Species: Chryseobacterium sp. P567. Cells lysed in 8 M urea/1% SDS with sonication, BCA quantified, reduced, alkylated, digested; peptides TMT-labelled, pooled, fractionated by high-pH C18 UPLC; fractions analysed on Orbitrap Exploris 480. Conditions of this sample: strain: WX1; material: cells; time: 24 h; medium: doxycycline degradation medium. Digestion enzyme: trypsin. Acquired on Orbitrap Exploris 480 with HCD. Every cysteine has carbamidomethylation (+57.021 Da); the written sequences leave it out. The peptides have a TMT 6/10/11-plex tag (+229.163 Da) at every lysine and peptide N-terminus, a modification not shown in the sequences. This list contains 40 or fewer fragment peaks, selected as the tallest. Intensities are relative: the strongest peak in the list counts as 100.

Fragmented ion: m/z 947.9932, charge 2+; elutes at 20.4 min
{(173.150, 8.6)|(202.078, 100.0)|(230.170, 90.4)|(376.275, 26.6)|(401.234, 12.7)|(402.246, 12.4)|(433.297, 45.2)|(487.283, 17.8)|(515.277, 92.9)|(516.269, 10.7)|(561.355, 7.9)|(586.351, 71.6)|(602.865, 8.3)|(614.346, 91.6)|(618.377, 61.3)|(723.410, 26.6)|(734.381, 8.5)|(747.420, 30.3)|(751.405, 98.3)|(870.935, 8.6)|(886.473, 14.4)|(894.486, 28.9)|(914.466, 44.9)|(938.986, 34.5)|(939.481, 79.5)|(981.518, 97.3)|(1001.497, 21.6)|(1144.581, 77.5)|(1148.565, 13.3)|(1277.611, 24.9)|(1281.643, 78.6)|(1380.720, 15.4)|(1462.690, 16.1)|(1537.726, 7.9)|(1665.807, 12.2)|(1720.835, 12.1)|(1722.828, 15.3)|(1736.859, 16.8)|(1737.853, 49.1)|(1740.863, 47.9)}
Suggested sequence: GNNVHYSFEGQGK (high)
Molecular formula: C78[13C]8H129N21[15N]2O25
Bonds covered: 11 of 12
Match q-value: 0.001
Observed mass: 1893.972 Da
Identified fragments: 230.170 intact tag | 376.275 y1 | 401.234 b2 | 433.297 y2 | 487.283 a3 | 515.277 b3 | 561.355 y3 | 586.351 a4 | 614.346 b4 | 618.377 y4 | 723.410 a5 | 734.381 b5-17 | 747.420 y5 | 751.405 b5 | 886.473 a6 | 894.486 y6 | 914.466 b6 | 938.986 precursor-18^2 | 939.481 precursor-17^2 | 981.518 y7 | 1001.497 b7 | 1144.581 y8 | 1148.565 b8 | 1277.611 b9 | 1281.643 y9 | 1380.720 y10 | 1462.690 b11